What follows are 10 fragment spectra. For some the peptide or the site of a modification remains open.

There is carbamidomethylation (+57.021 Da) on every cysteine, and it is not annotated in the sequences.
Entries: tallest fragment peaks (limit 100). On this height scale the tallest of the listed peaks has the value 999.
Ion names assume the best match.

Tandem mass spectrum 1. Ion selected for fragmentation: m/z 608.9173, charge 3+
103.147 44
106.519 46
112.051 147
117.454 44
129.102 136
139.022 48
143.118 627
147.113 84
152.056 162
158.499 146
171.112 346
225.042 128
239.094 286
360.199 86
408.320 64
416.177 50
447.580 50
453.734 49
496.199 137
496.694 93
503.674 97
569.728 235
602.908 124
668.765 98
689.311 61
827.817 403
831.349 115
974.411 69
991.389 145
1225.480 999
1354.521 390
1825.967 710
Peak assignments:
| m/z | ion |
|---|---|
| 360.199 | y4 |
| 831.349 | y8 |
| 416.177 | y8²⁺ |
| 991.389 | y9 |
| 569.728 | y10²⁺ |
| 1225.480 | y11 |
| 1354.521 | y12 |
| 827.817 | y15²⁺ |
| 171.112 | b2 |
| 668.765 | y12-H2O²⁺ |
| 143.118 | a2 |
| 602.908 | precursor-H2O³⁺ |
Peptide matches:
1. GLGNEESFCSCSHGAGR (probable, 90%)
Formula: C71H109N25O28S2 | Intensity explained: 58%

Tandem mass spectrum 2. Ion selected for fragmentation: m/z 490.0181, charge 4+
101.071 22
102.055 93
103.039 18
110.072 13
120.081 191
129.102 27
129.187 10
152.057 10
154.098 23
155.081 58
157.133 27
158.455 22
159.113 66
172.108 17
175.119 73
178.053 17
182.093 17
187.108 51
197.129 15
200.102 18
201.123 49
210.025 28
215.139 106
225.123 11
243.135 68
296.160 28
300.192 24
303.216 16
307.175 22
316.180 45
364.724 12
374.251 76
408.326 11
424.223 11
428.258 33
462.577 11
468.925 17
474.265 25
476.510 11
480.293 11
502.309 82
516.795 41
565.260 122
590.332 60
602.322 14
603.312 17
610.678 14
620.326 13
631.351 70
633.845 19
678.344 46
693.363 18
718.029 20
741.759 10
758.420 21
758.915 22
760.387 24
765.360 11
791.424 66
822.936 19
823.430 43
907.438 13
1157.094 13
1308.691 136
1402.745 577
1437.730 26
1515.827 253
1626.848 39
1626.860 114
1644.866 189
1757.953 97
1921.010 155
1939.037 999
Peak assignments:
| m/z | ion |
|---|---|
| 175.119 | y1 |
| 303.216 | y2 |
| 374.251 | y3 |
| 502.309 | y4 |
| 631.351 | y5 |
| 316.180 | y5²⁺ |
| 760.387 | y6 |
| 1402.745 | y11 |
| 1515.827 | y12 |
| 758.420 | y12²⁺ |
| 1644.866 | y13 |
| 822.936 | y13²⁺ |
| 1757.953 | y14 |
| 200.102 | b2 |
| 307.175 | y5-H2O²⁺ |
| 693.363 | y11-NH3²⁺ |
| 1626.860 | y13-H2O |
| 182.093 | b2-H2O |
| 296.160 | b3-NH3 |
| 424.223 | b4-H2O |
| 516.795 | b9-H2O²⁺ |
| 590.332 | b10-H2O²⁺ |
| 1308.691 | b11-H2O |
| 1437.730 | b12-H2O |
| 101.071 | a1 |
| 172.108 | a2 |
| 215.139 | int LE-CO |
| 225.123 | int LE-H2O |
| 243.135 | int LE |
| 102.055 | Imm-E |
| 120.081 | Imm-F |
Peptide matches:
1. QALELPRELFEEQAKR (confident, 99%)
Formula: C86H141N25O27 | Intensity explained: 53%

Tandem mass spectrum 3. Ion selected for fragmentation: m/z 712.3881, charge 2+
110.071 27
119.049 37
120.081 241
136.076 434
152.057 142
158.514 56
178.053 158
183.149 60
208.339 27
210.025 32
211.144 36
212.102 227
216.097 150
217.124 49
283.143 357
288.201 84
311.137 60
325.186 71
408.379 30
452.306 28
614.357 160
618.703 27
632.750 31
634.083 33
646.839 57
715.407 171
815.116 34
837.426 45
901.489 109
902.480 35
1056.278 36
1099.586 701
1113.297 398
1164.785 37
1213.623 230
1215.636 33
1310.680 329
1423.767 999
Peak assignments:
| m/z | ion |
|---|---|
| 288.201 | y2 |
| 614.357 | y6 |
| 715.407 | y7 |
| 901.489 | y8 |
| 1099.586 | y10 |
| 1213.623 | y11 |
| 1310.680 | y12 |
| 211.144 | b2 |
| 325.186 | b3 |
| 646.839 | y12-H2O²⁺ |
| 183.149 | a2 |
| 1423.767 | precursor |
Peptide matches:
1. IPNPTWTPTAGIR (confident, 99%)
Formula: C65H102N18O18 | Intensity explained: 52%

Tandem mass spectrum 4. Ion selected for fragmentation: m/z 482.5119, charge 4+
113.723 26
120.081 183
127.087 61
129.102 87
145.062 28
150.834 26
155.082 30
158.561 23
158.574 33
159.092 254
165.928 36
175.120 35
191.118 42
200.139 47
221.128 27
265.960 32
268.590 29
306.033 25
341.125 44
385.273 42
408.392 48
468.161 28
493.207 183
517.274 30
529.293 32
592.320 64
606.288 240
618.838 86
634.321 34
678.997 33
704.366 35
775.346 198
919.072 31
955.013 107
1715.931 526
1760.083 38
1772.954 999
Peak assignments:
| m/z | ion |
|---|---|
| 175.120 | y1 |
| 1715.931 | y16 |
| 1772.954 | y17 |
| 155.082 | b2 |
| 127.087 | a2 |
| 120.081 | Imm-F |
Peptide matches:
1. GPGPGRESTIRALNAAGFR (possible, 60%)

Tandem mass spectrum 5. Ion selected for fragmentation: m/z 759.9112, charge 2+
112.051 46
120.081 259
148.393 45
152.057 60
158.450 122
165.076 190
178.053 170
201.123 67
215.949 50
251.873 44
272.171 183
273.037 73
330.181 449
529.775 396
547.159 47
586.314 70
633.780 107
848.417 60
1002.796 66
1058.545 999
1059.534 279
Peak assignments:
| m/z | ion |
|---|---|
| 848.417 | y8 |
| 1058.545 | y10 |
| 529.775 | y10²⁺ |
| 586.314 | y11²⁺ |
| 201.123 | b2 |
| 330.181 | b3-H2O |
| 120.081 | Imm-F |
Peptide matches:
1. VTFLPINQESAATK (probable, 90%)
Formula: C68H111N17O22 | Intensity explained: 61%

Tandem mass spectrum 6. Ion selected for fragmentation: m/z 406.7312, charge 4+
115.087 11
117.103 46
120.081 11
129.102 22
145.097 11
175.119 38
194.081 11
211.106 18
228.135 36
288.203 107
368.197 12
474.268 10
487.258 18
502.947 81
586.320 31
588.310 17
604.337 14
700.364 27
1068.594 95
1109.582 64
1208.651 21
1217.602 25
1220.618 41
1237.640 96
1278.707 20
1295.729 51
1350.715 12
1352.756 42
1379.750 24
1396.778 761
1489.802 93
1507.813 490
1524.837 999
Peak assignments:
| m/z | ion |
|---|---|
| 175.119 | y1 |
| 288.203 | y2 |
| 474.268 | y4 |
| 588.310 | y5 |
| 1068.594 | y9 |
| 1295.729 | y11 |
| 1396.778 | y12 |
| 1524.837 | y13 |
| 228.135 | b2 |
| 604.337 | b11²⁺ |
| 1278.707 | y11-NH3 |
| 1379.750 | y12-NH3 |
| 1507.813 | y13-NH3 |
| 211.106 | b2-NH3 |
Peptide matches:
1. VQTARPNRINGEIR (confident, 99%)
Formula: C67H118N26O21 | Intensity explained: 80%

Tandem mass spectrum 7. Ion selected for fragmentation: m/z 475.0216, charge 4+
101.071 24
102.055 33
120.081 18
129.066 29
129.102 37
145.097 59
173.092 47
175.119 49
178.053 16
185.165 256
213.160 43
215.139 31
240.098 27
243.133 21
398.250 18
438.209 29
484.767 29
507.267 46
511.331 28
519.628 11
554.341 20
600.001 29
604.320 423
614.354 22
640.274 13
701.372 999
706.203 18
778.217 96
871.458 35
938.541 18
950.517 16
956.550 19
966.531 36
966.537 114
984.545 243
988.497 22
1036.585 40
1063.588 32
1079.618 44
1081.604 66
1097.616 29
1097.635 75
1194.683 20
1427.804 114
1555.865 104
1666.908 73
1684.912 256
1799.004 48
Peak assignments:
| m/z | ion |
|---|---|
| 175.119 | y1 |
| 507.267 | y4 |
| 604.320 | y5 |
| 701.372 | y6 |
| 614.354 | y10²⁺ |
| 1427.804 | y12 |
| 1555.865 | y13 |
| 1684.912 | y14 |
| 600.001 | y15³⁺ |
| 213.160 | b2 |
| 1666.908 | y14-H2O |
| 185.165 | a2 |
| 215.139 | int IE-CO |
| 243.133 | int IE |
| 101.071 | Imm-Q |
| 102.055 | Imm-E |
| 120.081 | Imm-F |
Peptide matches:
1. VIEQTVREKLPPGFQR (confident, 99%)
Formula: C85H141N25O24 | Intensity explained: 66%

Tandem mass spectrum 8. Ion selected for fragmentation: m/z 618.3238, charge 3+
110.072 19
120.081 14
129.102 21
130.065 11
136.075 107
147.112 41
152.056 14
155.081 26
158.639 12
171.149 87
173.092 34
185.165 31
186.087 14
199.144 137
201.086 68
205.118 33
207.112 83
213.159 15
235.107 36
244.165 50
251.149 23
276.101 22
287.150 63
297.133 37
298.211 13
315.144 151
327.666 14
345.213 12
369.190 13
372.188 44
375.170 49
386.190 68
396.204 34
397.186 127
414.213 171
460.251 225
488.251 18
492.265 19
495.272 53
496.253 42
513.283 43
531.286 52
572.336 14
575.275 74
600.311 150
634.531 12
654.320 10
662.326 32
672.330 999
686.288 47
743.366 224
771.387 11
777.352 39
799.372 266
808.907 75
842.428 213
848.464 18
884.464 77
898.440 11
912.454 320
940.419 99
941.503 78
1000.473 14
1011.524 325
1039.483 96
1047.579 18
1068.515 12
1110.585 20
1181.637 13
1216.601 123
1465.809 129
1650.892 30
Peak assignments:
| m/z | ion |
|---|---|
| 460.251 | y4 |
| 575.275 | y5 |
| 672.330 | y6 |
| 743.366 | y7 |
| 372.188 | y7²⁺ |
| 842.428 | y8 |
| 941.503 | y9 |
| 235.107 | b2 |
| 686.288 | b6 |
| 799.372 | b7 |
| 912.454 | b8 |
| 1011.524 | b9 |
| 1110.585 | b10 |
| 1181.637 | b11 |
| 654.320 | y6-H2O |
| 327.666 | y6-H2O²⁺ |
| 207.112 | a2 |
| 884.464 | a8 |
| 171.149 | int VV-CO |
| 173.092 | int AE-CO |
| 185.165 | int IV-CO |
| 199.144 | int VV |
| 201.086 | int AE |
| 213.159 | int IV |
| 110.072 | Imm-H |
| 136.075 | Imm-Y |
Peptide matches:
1. YAAEHNIIVVAPDTSPR (confident, 99%)
Formula: C82H129N23O26 | Intensity explained: 63%

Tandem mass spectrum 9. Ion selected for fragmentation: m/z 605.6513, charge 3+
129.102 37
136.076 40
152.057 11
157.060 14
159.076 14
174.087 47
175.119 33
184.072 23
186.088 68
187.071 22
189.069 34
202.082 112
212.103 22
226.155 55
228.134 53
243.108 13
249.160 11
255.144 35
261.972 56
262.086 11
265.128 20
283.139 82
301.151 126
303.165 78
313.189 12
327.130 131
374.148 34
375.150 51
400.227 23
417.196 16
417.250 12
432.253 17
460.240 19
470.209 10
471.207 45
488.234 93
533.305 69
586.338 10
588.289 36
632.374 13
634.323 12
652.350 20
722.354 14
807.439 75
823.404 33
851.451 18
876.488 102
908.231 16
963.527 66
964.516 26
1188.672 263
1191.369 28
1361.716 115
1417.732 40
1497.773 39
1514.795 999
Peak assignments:
| m/z | ion |
|---|---|
| 175.119 | y1 |
| 432.253 | y4 |
| 533.305 | y5 |
| 632.374 | y6 |
| 876.488 | y8 |
| 963.527 | y9 |
| 1188.672 | y11 |
| 652.350 | y12²⁺ |
| 1417.732 | y13 |
| 1514.795 | y14 |
| 807.439 | y15²⁺ |
| 202.082 | b2 |
| 301.151 | b3 |
| 586.338 | y11-NH3²⁺ |
| 1497.773 | y14-NH3 |
| 184.072 | b2-H2O |
| 283.139 | b3-H2O |
| 174.087 | a2 |
| 212.103 | int PN |
| 226.155 | int PK |
| 313.189 | int PKS |
| 327.130 | int PND |
Peptide matches:
1. NSVPNDPKSPFVTSGIR (confident, 99%)
Formula: C79H127N23O26 | Intensity explained: 68%

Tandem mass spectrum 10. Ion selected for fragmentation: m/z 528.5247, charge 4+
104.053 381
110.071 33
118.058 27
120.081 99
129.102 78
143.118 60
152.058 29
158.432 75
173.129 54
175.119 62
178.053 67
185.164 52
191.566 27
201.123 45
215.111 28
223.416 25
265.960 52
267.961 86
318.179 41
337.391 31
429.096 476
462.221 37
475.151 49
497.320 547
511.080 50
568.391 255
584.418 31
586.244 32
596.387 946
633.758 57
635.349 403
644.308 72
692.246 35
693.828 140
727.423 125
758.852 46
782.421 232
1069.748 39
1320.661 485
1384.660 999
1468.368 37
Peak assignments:
| m/z | ion |
|---|---|
| 175.119 | y1 |
| 635.349 | y5 |
| 318.179 | y5²⁺ |
| 782.421 | y6 |
| 644.308 | y10²⁺ |
| 1384.660 | y11 |
| 462.221 | y11³⁺ |
| 497.320 | b5 |
| 596.387 | b6 |
| 727.423 | b7 |
| 1320.661 | y11-CH4SO |
| 568.391 | a6 |
| 173.129 | int TV-CO |
| 201.123 | int TV |
| 475.151 | int PDM(+15.99)D |
| 104.053 | Imm-M |
| 120.081 | Imm-F |
Peptide matches:
1. RGVLAVMPDM(+15.99)DKFPYTVR (probable, 90%)
Formula: C94H151N25O26S2 | Intensity explained: 75%

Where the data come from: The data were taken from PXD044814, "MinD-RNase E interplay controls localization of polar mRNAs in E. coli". The analysed material came from Escherichia coli. Digestion was done with trypsin. These spectra were measured on Q Exactive Plus. Charge deconvolution was applied to those fragments whose charge was readable.